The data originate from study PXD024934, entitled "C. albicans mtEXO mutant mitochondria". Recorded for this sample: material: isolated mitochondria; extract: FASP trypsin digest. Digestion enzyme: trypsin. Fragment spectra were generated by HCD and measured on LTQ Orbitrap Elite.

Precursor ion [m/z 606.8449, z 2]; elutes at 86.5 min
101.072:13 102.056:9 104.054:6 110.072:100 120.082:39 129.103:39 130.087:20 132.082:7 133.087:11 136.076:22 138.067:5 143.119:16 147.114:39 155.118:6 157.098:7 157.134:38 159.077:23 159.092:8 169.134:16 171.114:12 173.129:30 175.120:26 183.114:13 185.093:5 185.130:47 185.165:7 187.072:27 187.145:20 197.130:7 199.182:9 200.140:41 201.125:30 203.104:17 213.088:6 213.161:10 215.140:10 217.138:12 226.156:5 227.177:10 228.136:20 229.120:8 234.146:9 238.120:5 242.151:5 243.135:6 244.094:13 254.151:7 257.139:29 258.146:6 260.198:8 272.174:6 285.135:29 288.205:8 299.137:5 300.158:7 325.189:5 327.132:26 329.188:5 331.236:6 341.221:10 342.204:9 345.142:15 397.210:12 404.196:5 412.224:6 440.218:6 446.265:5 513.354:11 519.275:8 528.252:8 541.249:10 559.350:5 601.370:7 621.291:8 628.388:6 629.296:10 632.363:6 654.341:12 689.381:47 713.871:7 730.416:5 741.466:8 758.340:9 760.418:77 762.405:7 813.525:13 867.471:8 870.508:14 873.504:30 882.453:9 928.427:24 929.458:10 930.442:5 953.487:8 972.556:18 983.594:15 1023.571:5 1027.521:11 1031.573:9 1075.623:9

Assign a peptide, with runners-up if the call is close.
HFGAQILDAIK
Conf.: 0.99
Lower-ranked matches: none in contention

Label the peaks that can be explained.
immonium Q: 101.072
immonium H: 110.072
immonium F: 120.082
y1-H2O: 129.103
y1-NH3: 130.087
y1: 147.114
a2: 257.139
y2: 260.198
b2: 285.135
internal LDA: 300.158
y3: 331.236
internal ILD: 342.204
internal FGAQ: 404.196
y4: 446.265
b5: 541.249
y5: 559.350
b6: 654.341
b8: 882.453
b9: 953.487
y10: 1075.623
Probably mixed in: NLLELDLKPR (2+), giving y1 175.120, b2 228.136, y2 272.174, b3 341.221, y4 513.354, y6 741.466, y7 870.508, y8 983.594